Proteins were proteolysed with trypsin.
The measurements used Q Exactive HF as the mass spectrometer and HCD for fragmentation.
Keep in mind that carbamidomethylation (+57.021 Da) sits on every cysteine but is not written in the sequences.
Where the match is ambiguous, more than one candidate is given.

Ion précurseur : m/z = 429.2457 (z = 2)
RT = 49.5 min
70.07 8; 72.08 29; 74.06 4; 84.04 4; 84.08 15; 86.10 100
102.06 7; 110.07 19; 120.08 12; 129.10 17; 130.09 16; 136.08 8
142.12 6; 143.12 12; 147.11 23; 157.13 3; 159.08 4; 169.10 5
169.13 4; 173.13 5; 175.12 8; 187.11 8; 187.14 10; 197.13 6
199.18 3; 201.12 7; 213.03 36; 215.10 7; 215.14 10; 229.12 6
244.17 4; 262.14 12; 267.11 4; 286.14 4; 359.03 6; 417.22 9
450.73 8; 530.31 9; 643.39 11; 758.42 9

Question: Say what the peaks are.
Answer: 175.12 = y1 | 417.22 = y3 | 530.31 = y4 | 643.39 = y5 | 758.42 = y6 | 215.10 = b2 | 187.11 = a2 | 72.08 = imm(V) | 84.04 = imm(Q-NH3) | 86.10 = imm(L/I)

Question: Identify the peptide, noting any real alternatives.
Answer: VDLINQR, probability 99%